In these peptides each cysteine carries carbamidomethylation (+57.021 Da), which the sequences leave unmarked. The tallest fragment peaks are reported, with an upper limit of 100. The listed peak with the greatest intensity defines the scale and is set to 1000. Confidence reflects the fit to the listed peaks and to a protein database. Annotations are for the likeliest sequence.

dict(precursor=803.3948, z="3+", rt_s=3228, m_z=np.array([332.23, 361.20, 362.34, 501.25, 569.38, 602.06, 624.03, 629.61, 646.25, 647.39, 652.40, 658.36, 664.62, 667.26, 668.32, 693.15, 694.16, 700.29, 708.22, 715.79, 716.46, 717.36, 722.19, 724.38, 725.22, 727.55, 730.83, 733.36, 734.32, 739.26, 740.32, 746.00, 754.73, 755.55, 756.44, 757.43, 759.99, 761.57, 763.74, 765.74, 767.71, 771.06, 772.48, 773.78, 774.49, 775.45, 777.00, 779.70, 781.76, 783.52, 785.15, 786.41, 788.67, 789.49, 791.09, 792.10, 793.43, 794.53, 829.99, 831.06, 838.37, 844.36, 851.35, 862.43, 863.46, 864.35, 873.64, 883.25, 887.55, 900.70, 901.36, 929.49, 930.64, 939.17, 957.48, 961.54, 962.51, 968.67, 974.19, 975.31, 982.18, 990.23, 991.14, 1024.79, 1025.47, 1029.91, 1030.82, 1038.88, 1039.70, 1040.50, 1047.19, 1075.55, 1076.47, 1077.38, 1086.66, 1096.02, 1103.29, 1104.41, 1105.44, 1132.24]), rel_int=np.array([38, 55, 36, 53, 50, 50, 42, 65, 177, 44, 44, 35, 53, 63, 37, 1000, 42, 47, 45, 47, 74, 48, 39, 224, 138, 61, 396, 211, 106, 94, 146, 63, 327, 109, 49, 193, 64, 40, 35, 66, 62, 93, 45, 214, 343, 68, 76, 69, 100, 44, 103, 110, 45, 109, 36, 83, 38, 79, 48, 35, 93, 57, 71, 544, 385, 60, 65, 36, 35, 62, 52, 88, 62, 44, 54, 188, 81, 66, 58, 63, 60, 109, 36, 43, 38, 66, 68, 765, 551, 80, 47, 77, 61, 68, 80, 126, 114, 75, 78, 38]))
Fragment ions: 361.20 = y2 | 646.25 = y5 | 647.39 = y5 isotope | 724.38 = b13^2 | 733.36 = y6 | 734.32 = y6 isotope | 740.32 = y12^2 | 773.78 = b14^2 | 838.37 = b15^2 | 862.43 = y7 | 863.46 = y7 isotope | 929.49 = b9 | 930.64 = b9 isotope | 961.54 = y8 | 962.51 = y8 isotope | 1075.55 = y9
Assignment: VTDESGKVLM[+15.9949]EQNVESGDIWR
Certainty: very high, 99%
Precursor error: +12.5 ppm

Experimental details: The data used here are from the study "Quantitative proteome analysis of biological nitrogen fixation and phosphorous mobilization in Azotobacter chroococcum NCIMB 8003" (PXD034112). Sample conditions: organism: Azotobacter chroococcum; strain: NCIMB 8003; material: cells. The digesting enzyme was trypsin. Run on Orbitrap Fusion, fragmented with CID. Fragment tolerance: 0.5 m/z.